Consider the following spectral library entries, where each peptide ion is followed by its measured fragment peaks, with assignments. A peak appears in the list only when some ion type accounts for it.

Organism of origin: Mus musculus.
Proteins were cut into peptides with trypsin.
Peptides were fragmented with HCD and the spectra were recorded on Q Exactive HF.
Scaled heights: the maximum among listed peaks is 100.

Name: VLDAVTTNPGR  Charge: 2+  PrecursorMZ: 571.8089
```text
143.117: 6% AV-28 internal,
171.112: 8% AV internal,
175.118: 17% y1,
185.164: 99% a2,
187.070: 9% DA internal,
201.122: 8% VT internal,
213.158: 34% b2,
216.097: 9% TN internal,
229.116: 11% LD internal,
286.139: 16% DAV internal,
300.154: 19% LDA internal,
310.174: 6% b3-18,
312.164: 22% y3-17,
328.185: 44% b3,
371.229: 12% a4,
399.222: 19% b4,
426.206: 7% y4-17,
443.234: 10% y4,
544.281: 27% y5,
645.328: 100% y6,
744.397: 43% y7,
815.432: 36% y8,
930.460: 97% y9,
1043.543: 9% y10
```
Confidence: 0.99